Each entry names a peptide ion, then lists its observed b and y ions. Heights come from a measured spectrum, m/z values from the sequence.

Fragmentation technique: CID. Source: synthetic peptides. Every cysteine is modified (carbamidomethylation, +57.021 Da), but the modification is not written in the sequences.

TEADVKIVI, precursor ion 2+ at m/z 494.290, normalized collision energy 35
(231.098,434) [b2]|(231.170,434) [y2]|(286.213,4) [y5^2+]|(302.135,94) [b3]|(344.254,21) [y3]|(379.208,40) [b7^2+]
(379.245,40) [y7^2+]|(417.162,71) [b4]|(428.742,310) [b8^2+]|(443.766,23) [y8^2+]|(472.349,338) [y4]|(516.230,111) [b5]
(571.418,102) [y5]|(644.325,35) [b6]|(686.445,147) [y6]|(757.409,999) [b7]|(757.482,999) [y7]|(856.477,504) [b8]
(886.524,8) [y8]

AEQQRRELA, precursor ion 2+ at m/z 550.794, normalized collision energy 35
(201.087,64) [b2]|(203.139,36) [y2]|(329.146,38) [b3]|(332.182,9) [y3]|(385.207,105) [b6^2+]|(386.725,17) [y6^2+]
(449.728,416) [b7^2+]|(450.754,780) [y7^2+]|(457.204,8) [b4]|(488.283,94) [y4]|(506.270,512) [b8^2+]|(515.275,999) [y8^2+]
(613.305,19) [b5]|(644.384,25) [y5]|(769.406,31) [b6]|(772.442,3) [y6]|(898.449,3) [b7]|(900.501,47) [y7]

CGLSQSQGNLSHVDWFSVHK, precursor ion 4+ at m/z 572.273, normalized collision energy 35
(192.124,2) [y3^2+]|(206.452,1) [y5^3+]|(218.059,17) [b2]|(235.640,3) [y4^2+]|(268.478,8) [y6^3+]|(284.172,23) [y2]
(309.174,24) [y5^2+]|(331.143,115) [b3]|(383.240,24) [y3]|(385.530,12) [y9^3+]|(402.214,118) [y6^2+]|(414.540,16) [y10^3+]
(418.175,50) [b4]|(452.235,32) [y11^3+]|(459.727,18) [y7^2+]|(470.272,71) [y4]|(490.249,57) [y12^3+]|(509.256,122) [y13^3+]
(509.261,122) [y8^2+]|(546.234,233) [b5]|(551.943,86) [y14^3+]|(577.791,6) [y9^2+]|(617.341,43) [y5]|(621.307,159) [y10^2+]
(623.639,14) [y16^3+]|(633.266,58) [b6]|(635.286,53) [b12^2+]|(652.650,130) [y17^3+]|(677.849,82) [y11^2+]|(684.820,31) [b13^2+]
(690.345,52) [y18^3+]|(709.352,66) [y19^3+]|(713.994,52) [b19^3+]|(734.870,88) [y12^2+]|(742.333,92) [b14^2+]|(761.325,25) [b7]
(763.381,999) [y13^2+]|(803.420,35) [y6]|(827.410,147) [y14^2+]|(835.373,34) [b15^2+]|(908.907,12) [b16^2+]|(918.447,22) [y7]
(932.389,15) [b9]|(952.423,3) [b17^2+]|(1001.957,3) [b18^2+]|(1017.515,8) [y8]|(1063.524,3) [y19^2+]|(1070.487,1) [b19^2+]
(1154.574,3) [y9]|(1241.606,1) [y10]

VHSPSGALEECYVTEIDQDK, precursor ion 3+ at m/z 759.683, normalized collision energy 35
(237.135,11) [b2]|(254.629,4) [b5^2+]|(262.140,51) [y2]|(283.140,2) [b6^2+]|(324.167,13) [b3]|(374.180,18) [y6^2+]
(375.201,22) [b8^2+]|(390.198,73) [y3]|(421.219,3) [b4]|(424.703,29) [y7^2+]|(439.722,39) [b9^2+]|(474.238,41) [y8^2+]
(504.243,68) [b10^2+]|(505.225,607) [y4]|(508.251,30) [b5]|(555.769,29) [y9^2+]|(565.273,26) [b6]|(584.259,162) [b11^2+]
(618.309,439) [y5]|(635.785,92) [y10^2+]|(636.310,173) [b7]|(665.790,479) [b12^2+]|(700.306,106) [y11^2+]|(715.324,999) [b13^2+]
(747.352,438) [y6]|(749.394,123) [b8]|(764.827,8) [y12^2+]|(765.848,43) [b14^2+]|(830.370,576) [b15^2+]|(848.400,874) [y7]
(878.437,230) [b9]|(928.915,8) [y16^2+]|(947.468,319) [y8]|(977.441,38) [y17^2+]|(1020.957,35) [y18^2+]|(1089.486,10) [y19^2+]
(1110.531,153) [y9]|(1167.510,42) [b11]|(1270.562,63) [y10]|(1330.573,45) [b12]|(1399.605,29) [y11]|(1429.642,33) [b13]
(1528.647,4) [y12]|(1530.689,1) [b14]

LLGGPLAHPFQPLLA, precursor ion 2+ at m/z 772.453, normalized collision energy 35
(227.175,5) [b2]|(284.197,3) [b3]|(316.223,23) [y3]|(341.218,14) [b4]|(380.229,2) [b8^2+]|(413.276,129) [y4]
(438.271,8) [b5]|(497.279,26) [y9^2+]|(502.290,5) [b10^2+]|(541.334,22) [y5]|(551.355,19) [b6]|(566.319,25) [b11^2+]
(602.348,19) [y11^2+]|(614.846,244) [b12^2+]|(622.392,56) [b7]|(659.369,134) [y13^2+]|(671.388,790) [b13^2+]|(688.403,14) [y6]
(727.930,999) [b14^2+]|(759.451,57) [b8]|(785.456,29) [y7]|(856.504,9) [b9]|(922.515,47) [y8]|(993.552,29) [y9]
(1003.572,36) [b10]|(1106.636,3) [y10]|(1131.631,286) [b11]|(1203.688,21) [y11]|(1228.684,16) [b12]|(1260.710,3) [y12]
(1317.731,23) [y13]|(1341.768,50) [b13]|(1430.815,1) [y14]

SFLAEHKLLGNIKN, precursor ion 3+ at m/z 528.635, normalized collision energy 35
(235.108,240) [b2]|(261.156,33) [y2]|(343.169,3) [b6^2+]|(348.192,116) [b3]|(374.240,18) [y3]|(386.240,22) [y7^2+]
(407.216,19) [b7^2+]|(419.229,56) [b4]|(463.758,171) [b8^2+]|(488.283,37) [y4]|(518.817,217) [y9^2+]|(520.300,231) [b9^2+]
(545.304,185) [y5]|(548.271,26) [b5]|(583.338,194) [y10^2+]|(605.833,20) [b11^2+]|(618.857,466) [y11^2+]|(658.388,190) [y6]
(662.375,152) [b12^2+]|(675.399,999) [y12^2+]|(685.330,42) [b6]|(726.422,412) [b13^2+]|(748.933,35) [y13^2+]|(771.472,65) [y7]
(813.425,43) [b7]|(899.567,6) [y8]|(926.509,16) [b8]|(1036.626,4) [y9]|(1039.594,7) [b9]|(1096.615,1) [b10]
(1210.658,1) [b11]|(1323.742,3) [b12]

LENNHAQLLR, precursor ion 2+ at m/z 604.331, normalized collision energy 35
(175.119,82) [y1]|(243.134,83) [b2]|(288.203,135) [y2]|(340.162,26) [b6^2+]|(357.177,49) [b3]|(369.224,168) [y6^2+]
(401.287,245) [y3]|(404.191,5) [b7^2+]|(426.246,111) [y7^2+]|(460.733,20) [b8^2+]|(471.220,55) [b4]|(483.267,999) [y8^2+]
(517.275,11) [b9^2+]|(529.346,447) [y4]|(547.789,282) [y9^2+]|(600.383,142) [y5]|(608.279,31) [b5]|(679.316,207) [b6]
(737.442,482) [y6]|(807.374,151) [b7]|(851.485,202) [y7]|(920.458,143) [b8]|(965.528,253) [y8]|(1033.542,240) [b9]
(1094.570,13) [y9]

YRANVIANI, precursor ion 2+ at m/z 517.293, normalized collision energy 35
(246.145,275) [y2]|(253.130,2) [b4^2+]|(302.664,5) [b5^2+]|(317.182,274) [y3]|(320.172,34) [b2]|(359.206,44) [b6^2+]
(391.209,7) [b3]|(394.724,102) [b7^2+]|(430.266,233) [y4]|(435.761,1) [y8^2+]|(451.746,999) [b8^2+]|(505.252,40) [b4]
(529.334,29) [y5]|(604.320,301) [b5]|(643.377,3) [y6]|(714.414,30) [y7]|(717.404,627) [b6]|(788.441,593) [b7]
(870.516,1) [y8]|(902.484,195) [b8]

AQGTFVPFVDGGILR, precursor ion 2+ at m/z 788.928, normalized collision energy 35
(257.124,3) [b3]|(288.203,23) [y2]|(358.172,13) [b4]|(365.216,1) [y7^2+]|(401.287,5) [y3]|(458.309,35) [y4]
(487.277,28) [y9^2+]|(505.241,22) [b5]|(515.330,47) [y5]|(604.309,179) [b6]|(630.357,61) [y6]|(660.869,3) [y12^2+]
(689.380,21) [y13^2+]|(701.362,6) [b7]|(729.425,16) [y7]|(753.409,6) [y14^2+]|(848.430,9) [b8]|(876.494,11) [y8]
(947.499,29) [b9]|(973.547,999) [y9]|(1062.526,19) [b10]|(1072.615,141) [y10]|(1119.547,3) [b11]|(1176.568,2) [b12]
(1219.683,66) [y11]|(1289.652,6) [b13]|(1320.731,12) [y12]|(1377.753,43) [y13]|(1402.737,8) [b14]